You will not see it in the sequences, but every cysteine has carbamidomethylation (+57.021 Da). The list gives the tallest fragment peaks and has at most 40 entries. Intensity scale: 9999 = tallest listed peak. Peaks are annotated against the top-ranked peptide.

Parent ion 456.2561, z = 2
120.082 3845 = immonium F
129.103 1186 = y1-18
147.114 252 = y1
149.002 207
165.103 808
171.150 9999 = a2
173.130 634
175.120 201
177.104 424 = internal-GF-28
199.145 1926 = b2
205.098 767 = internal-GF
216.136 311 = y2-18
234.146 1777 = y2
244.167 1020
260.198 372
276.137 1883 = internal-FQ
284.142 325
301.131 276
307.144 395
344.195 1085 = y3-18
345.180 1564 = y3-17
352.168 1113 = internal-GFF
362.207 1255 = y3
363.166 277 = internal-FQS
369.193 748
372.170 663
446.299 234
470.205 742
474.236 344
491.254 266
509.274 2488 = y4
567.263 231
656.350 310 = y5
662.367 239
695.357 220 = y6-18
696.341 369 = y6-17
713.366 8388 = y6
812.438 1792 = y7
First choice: VVGFFQSK
Posterior probability: 99%
Also possible: none
Molecular formula: C44H66N10O11
Calculated monoisotopic mass: 910.4913 Da
Precursor neutral mass: 910.498 Da
Stretches of unproven order: none

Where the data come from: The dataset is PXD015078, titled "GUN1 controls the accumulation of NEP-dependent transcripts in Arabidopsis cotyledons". Organism: Arabidopsis thaliana. Recorded for this sample: strain: Col-0; genotype: wild type; material: seedlings (cotyledons); treatment: lincomycin; time: 6 days after sowing; extract: soluble protein fraction. Digestion: trypsin. These spectra were measured on Q Exactive.